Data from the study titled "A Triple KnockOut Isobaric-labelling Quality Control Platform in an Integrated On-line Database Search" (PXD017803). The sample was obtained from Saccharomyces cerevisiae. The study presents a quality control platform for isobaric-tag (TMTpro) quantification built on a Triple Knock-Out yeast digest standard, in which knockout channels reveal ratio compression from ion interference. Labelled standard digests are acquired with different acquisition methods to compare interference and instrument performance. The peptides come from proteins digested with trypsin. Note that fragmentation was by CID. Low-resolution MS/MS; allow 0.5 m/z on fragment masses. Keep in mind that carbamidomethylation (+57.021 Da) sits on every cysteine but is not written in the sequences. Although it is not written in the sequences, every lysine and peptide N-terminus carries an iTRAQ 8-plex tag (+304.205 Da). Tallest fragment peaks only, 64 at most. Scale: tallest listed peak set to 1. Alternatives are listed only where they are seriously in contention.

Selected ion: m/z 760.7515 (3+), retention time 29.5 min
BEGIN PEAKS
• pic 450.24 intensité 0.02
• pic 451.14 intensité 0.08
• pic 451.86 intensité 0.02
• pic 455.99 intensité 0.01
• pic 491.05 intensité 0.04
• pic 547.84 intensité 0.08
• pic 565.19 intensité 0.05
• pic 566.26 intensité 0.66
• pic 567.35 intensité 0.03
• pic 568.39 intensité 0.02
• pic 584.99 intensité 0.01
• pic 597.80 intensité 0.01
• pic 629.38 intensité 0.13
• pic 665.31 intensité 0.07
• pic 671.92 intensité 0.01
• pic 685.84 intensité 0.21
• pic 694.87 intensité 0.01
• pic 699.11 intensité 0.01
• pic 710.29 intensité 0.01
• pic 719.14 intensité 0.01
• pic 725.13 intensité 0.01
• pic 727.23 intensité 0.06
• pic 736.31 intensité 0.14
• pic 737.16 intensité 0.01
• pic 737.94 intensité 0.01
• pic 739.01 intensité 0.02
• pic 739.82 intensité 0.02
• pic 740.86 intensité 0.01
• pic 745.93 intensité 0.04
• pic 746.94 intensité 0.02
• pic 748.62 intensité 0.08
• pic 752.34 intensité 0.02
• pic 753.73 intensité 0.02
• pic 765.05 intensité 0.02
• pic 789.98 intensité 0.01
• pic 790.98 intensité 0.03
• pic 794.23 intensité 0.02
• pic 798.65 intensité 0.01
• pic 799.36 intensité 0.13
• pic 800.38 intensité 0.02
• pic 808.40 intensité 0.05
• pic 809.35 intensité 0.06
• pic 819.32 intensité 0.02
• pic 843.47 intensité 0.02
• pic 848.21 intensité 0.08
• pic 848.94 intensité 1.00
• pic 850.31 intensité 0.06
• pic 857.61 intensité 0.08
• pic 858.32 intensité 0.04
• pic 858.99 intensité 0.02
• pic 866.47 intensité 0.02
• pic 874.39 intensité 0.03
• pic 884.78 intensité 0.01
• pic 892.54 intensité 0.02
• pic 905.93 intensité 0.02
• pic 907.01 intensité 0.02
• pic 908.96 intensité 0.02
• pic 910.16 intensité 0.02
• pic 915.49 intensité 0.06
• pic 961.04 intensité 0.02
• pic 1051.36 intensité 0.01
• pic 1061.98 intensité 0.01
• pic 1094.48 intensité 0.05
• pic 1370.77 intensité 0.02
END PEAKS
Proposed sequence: STM[Oxidation]GGNLLYLTGSVDK - 90%
Intensity explained: 74%
Bond coverage: 7 of 15
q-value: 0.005
Protein: Eukaryotic peptide chain release factor GTP-binding subunit (SUP35, P05453)
Location: 274-289
Species: Saccharomyces cerevisiae
Precursor neutral mass: 2279.233 Da
Residues whose order the peaks leave open: S1-L8, G12-S13
Identified fragments:
BEGIN PEAKS
• pic 450.24 intensité 0.02 "unknown"
• pic 451.14 intensité 0.08 "y1"
• pic 451.86 intensité 0.02 "unknown"
• pic 455.99 intensité 0.01 "unknown"
• pic 491.05 intensité 0.04 "unknown"
• pic 547.84 intensité 0.08 "b8^2"
• pic 565.19 intensité 0.05 "unknown"
• pic 566.26 intensité 0.66 "y2"
• pic 567.35 intensité 0.03 "y2 iso1"
• pic 568.39 intensité 0.02 "unknown"
• pic 584.99 intensité 0.01 "unknown"
• pic 597.80 intensité 0.01 "unknown"
• pic 629.38 intensité 0.13 "b9^2"
• pic 665.31 intensité 0.07 "y3"
• pic 671.92 intensité 0.01 "unknown"
• pic 685.84 intensité 0.21 "b10^2"
• pic 694.87 intensité 0.01 "unknown"
• pic 699.11 intensité 0.01 "unknown"
• pic 710.29 intensité 0.01 "unknown"
• pic 719.14 intensité 0.01 "unknown"
• pic 725.13 intensité 0.01 "unknown"
• pic 727.23 intensité 0.06 "b11-H2O^2"
• pic 736.31 intensité 0.14 "b5-H2O or b11^2"
• pic 737.16 intensité 0.01 "unknown"
• pic 737.94 intensité 0.01 "unknown"
• pic 739.01 intensité 0.02 "unknown"
• pic 739.82 intensité 0.02 "unknown"
• pic 740.86 intensité 0.01 "unknown"
• pic 745.93 intensité 0.04 "unknown"
• pic 746.94 intensité 0.02 "unknown"
• pic 748.62 intensité 0.08 "unknown"
• pic 752.34 intensité 0.02 "unknown"
• pic 753.73 intensité 0.02 "unknown"
• pic 765.05 intensité 0.02 "unknown"
• pic 789.98 intensité 0.01 "unknown"
• pic 790.98 intensité 0.03 "unknown"
• pic 794.23 intensité 0.02 "unknown"
• pic 798.65 intensité 0.01 "unknown"
• pic 799.36 intensité 0.13 "b13-H2O^2"
• pic 800.38 intensité 0.02 "unknown"
• pic 808.40 intensité 0.05 "b13^2"
• pic 809.35 intensité 0.06 "y5"
• pic 819.32 intensité 0.02 "unknown"
• pic 843.47 intensité 0.02 "unknown"
• pic 848.21 intensité 0.08 "unknown"
• pic 848.94 intensité 1.00 "b14-H2O^2"
• pic 850.31 intensité 0.06 "b6-H2O"
• pic 857.61 intensité 0.08 "b14^2"
• pic 858.32 intensité 0.04 "unknown"
• pic 858.99 intensité 0.02 "unknown"
• pic 866.47 intensité 0.02 "unknown"
• pic 874.39 intensité 0.03 "unknown"
• pic 884.78 intensité 0.01 "unknown"
• pic 892.54 intensité 0.02 "unknown"
• pic 905.93 intensité 0.02 "unknown"
• pic 907.01 intensité 0.02 "unknown"
• pic 908.96 intensité 0.02 "unknown"
• pic 910.16 intensité 0.02 "unknown"
• pic 915.49 intensité 0.06 "b15^2"
• pic 961.04 intensité 0.02 "unknown"
• pic 1051.36 intensité 0.01 "unknown"
• pic 1061.98 intensité 0.01 "unknown"
• pic 1094.48 intensité 0.05 "b8"
• pic 1370.77 intensité 0.02 "unknown"
END PEAKS